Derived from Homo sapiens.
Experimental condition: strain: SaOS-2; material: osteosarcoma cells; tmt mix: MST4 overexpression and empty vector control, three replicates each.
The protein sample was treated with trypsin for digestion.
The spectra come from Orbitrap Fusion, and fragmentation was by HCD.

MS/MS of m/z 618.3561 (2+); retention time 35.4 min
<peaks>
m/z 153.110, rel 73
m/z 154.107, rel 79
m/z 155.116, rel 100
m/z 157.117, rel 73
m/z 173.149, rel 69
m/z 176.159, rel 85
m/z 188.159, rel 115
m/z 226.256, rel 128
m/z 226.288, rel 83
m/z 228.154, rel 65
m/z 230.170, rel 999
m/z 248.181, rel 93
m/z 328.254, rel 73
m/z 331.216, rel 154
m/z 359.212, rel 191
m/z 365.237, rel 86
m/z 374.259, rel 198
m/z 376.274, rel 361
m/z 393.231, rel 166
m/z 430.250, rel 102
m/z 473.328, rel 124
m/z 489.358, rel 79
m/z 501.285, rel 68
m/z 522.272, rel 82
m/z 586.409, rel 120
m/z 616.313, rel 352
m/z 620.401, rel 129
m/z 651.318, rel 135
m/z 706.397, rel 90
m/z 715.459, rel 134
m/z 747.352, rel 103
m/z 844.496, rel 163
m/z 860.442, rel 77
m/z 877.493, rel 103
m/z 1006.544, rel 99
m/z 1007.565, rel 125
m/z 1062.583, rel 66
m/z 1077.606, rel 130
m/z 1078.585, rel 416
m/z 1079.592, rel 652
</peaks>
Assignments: 376.274 [y1+] | 489.358 [y2+] | 620.401 [y3+] | 877.493 [y6+] | 359.212 [b1+] | 430.250 [b2+] | 501.285 [b3+] | 616.313 [b4+] | 747.352 [b5+] | 860.442 [b6+] | 331.216 [a1+] | 230.170 [cleaved tag]
Top candidate: (+229.16)-EAADMLK(+229.16)
Est. probability: 99%
Formula: C48[13C]8H96N10[15N]2O16S | Calculated monoisotopic mass: 1234.6997 Da | Share of listed intensity explained: 42% | Bonds covered: 6 of 6 | Source protein: Dynamin-1-like protein (DNM1L, O00429) | Measured neutral mass: 1234.698 Da